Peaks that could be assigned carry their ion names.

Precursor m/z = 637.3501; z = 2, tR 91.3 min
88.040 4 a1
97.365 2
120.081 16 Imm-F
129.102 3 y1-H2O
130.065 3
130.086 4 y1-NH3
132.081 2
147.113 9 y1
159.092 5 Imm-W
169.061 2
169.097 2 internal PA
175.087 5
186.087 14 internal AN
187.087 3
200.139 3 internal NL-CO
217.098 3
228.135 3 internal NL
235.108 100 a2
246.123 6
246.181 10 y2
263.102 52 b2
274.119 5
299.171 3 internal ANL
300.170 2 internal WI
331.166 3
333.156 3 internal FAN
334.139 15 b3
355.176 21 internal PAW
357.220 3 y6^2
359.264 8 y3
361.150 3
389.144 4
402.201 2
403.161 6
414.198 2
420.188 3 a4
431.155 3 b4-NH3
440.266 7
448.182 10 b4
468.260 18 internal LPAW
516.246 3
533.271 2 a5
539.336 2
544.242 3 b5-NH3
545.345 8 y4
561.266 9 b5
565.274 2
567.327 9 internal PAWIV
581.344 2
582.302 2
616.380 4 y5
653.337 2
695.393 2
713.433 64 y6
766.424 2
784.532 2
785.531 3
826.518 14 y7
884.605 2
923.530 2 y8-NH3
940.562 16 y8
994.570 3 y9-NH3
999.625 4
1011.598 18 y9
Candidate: DFANLPAWIVK
Posterior probability: 0.99
Close rivals: none found
Molecular formula: C62H92N14O15
Theoretical neutral mass: 1272.6867 Da
Mass error: -0.8 ppm
Backbone bonds with an ion: 9 of 10
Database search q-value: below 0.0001
Taxon: Paracoccus denitrificans
Neutral mass: 1272.686 Da
Residues whose order the peaks leave open: D1-F2

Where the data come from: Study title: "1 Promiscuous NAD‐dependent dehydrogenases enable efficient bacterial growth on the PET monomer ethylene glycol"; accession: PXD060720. In terms of species, the sample is from Paracoccus denitrificans SD1. Sample details: material: cells. Digestion enzyme: trypsin. Fragmentation: HCD; instrument: Orbitrap Exploris 480.